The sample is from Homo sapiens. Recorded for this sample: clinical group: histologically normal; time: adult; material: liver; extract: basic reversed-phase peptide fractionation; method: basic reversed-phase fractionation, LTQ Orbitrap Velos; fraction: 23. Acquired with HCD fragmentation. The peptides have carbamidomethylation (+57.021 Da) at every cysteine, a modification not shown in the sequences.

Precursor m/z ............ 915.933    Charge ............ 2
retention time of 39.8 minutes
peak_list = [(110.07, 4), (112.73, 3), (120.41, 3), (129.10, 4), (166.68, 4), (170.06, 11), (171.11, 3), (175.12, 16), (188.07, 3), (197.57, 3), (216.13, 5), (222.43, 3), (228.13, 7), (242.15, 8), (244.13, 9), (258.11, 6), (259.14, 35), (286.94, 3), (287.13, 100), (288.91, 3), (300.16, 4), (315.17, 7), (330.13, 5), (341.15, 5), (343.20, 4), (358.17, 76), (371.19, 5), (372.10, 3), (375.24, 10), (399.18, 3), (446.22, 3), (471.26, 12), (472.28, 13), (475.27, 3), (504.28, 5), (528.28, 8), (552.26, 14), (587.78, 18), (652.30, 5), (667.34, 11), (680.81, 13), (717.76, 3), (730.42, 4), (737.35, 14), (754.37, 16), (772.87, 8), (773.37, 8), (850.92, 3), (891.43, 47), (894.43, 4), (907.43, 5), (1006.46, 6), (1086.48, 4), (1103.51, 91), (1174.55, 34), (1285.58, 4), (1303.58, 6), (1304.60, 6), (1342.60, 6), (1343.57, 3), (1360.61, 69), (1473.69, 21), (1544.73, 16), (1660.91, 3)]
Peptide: (carb)-SGVALGEAPDHSYESLR [secure, 99%]
PTMs: carbamylation on the N-terminus; Formula: C77H119N23O29; Calculated mass: 1829.8544 Da; Matched intensity: 88%; Bond coverage: 15 of 16; Protein match: Delta(3,5)-Delta(2,4)-dienoyl-CoA isomerase, mitochondrial (ECH1, Q13011); Protein positions: 43-59; Protein's organism: Homo sapiens; Observed mass: 1829.851 Da
Assigned peaks: [(110.07, "imm H"), (170.06, "b2-H2O"), (171.11, "internal VA"), (175.12, "y1"), (188.07, "b2"), (228.13, "internal GVA"), (242.15, "internal ALG"), (258.11, "internal GEA"), (259.14, "a3"), (287.13, "b3"), (300.16, "internal LGE"), (358.17, "b4"), (371.19, "internal ALGE"), (375.24, "y3"), (471.26, "b5"), (504.28, "y4"), (528.28, "b6"), (552.26, "y9^2"), (587.78, "y10^2"), (652.30, "y11^2"), (667.34, "y5"), (680.81, "y12^2"), (737.35, "y13^2"), (754.37, "y6"), (772.87, "y14^2"), (773.37, "y14^2 13C"), (850.92, "y16^2"), (891.43, "y7"), (907.43, "precursor-NH3^2"), (1006.46, "y8"), (1086.48, "y9-NH3"), (1103.51, "y9"), (1174.55, "y10"), (1285.58, "y11-H2O"), (1303.58, "y11"), (1304.60, "y11 13C"), (1342.60, "y12-H2O"), (1360.61, "y12"), (1473.69, "y13"), (1544.73, "y14")]